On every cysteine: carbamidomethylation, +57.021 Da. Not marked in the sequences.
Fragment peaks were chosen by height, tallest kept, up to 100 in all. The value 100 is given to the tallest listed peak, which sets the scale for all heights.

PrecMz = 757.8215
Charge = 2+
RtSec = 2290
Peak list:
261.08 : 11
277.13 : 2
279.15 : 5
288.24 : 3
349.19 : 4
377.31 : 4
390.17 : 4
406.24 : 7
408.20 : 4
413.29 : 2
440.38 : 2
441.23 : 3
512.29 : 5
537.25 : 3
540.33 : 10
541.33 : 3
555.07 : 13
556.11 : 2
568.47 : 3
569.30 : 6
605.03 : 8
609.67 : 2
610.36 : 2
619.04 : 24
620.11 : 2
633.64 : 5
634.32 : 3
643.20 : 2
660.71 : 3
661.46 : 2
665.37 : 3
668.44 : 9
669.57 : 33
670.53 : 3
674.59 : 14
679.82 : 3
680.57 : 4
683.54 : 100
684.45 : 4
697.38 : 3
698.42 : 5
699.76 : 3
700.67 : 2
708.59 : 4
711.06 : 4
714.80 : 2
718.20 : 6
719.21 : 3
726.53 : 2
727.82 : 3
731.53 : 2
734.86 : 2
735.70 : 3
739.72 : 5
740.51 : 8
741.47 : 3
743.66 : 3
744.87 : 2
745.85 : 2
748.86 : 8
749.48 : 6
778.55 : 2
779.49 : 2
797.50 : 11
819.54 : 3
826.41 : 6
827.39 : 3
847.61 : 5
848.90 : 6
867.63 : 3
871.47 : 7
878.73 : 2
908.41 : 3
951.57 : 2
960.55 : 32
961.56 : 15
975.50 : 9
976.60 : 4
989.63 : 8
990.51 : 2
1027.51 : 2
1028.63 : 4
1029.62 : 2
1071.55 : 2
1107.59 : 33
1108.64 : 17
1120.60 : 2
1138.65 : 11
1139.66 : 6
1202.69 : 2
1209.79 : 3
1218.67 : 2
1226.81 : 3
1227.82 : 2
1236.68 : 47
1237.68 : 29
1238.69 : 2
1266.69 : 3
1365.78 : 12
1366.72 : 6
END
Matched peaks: {"279.15": "y2+ +EM", "408.20": "y3+ +E", "975.50": "y7+", "1138.65": "y8+ +Y", "377.31": "b4+", "540.33": "b5+ +Y", "668.44": "b6+ +K", "797.50": "b7+ +E", "960.55": "b8+ +Y", "1107.59": "b9+ +F", "1236.68": "b10+ +E", "619.04": "b10++", "1365.78": "b11+ +E", "683.54": "b11++", "537.25": "y4-H2O+", "1120.60": "y8-H2O+", "779.49": "b7-H2O+", "1218.67": "b10-H2O+", "674.59": "b11-H2O++", "349.19": "a4+", "512.29": "a5+", "541.33": "b5+ isotope", "961.56": "b8+ isotope", "976.60": "y7+ isotope", "1108.64": "b9+ isotope", "1139.66": "y8+ isotope", "1237.68": "b10+ isotope", "1366.72": "b11+ isotope"}
Best match: VGGYYKEYFEEM
ID confidence: 99%
Runners-up: none in contention
Mods: none | Molecular formula: C71H95N13O22S | Monoisotopic mass: 1513.6435 Da | Explained intensity: 58% | Cleavages seen: 8 of 11 | Protein match: Uncharacterized protein YozC (yozC, O31848) | Residues the ladder does not order: V1-Y4

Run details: Sample species: Bacillus subtilis subsp. subtilis str. 168. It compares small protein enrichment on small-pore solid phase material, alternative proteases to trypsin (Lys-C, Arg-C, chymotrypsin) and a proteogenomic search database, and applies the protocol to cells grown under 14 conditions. Experimental condition: strain: 168 trp+; material: cells (intracellular proteins); extract: Arg-C digest; method: LTQ Orbitrap Elite, CID. Cleaved with trypsin. The experiment used CID for fragmentation. Fragment tolerance: 0.5 m/z.